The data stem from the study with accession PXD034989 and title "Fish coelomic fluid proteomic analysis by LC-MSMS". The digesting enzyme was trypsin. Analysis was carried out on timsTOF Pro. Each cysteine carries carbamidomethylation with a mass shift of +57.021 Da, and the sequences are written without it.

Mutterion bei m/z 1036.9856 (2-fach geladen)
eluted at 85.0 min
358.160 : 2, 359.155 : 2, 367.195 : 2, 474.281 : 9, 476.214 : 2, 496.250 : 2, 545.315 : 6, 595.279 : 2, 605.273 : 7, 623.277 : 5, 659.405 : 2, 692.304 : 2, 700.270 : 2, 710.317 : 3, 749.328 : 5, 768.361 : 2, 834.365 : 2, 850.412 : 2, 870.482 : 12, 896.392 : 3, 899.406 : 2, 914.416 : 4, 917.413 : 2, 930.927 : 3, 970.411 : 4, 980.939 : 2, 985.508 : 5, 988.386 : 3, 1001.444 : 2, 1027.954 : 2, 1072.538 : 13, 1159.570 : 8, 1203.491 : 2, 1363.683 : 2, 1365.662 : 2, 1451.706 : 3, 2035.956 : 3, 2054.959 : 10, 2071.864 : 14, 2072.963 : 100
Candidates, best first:
- LTCTFSGFSSDPDLAWIR	99%
Modified residues: only the fixed ones | Theoretical neutral mass: 2071.9673 Da | Precursor mass error: -5.1 ppm | Explained intensity: 74% | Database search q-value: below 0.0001 | Stretches of unproven order: L1-T4, G7-F8, P12-L14, W16-R18
Annotation:
- 474.281: y3
- 476.214: b4
- 545.315: y4
- 605.273: b5-H2O
- 623.277: b5
- 692.304: b6-H2O
- 710.317: b6
- 749.328: b7-H2O
- 870.482: y7
- 896.392: b8-H2O
- 914.416: b8
- 985.508: y8
- 1001.444: b9
- 1072.538: y9
- 1159.570: y10
- 1203.491: b11
- 1363.683: y12
- 2072.963: precursor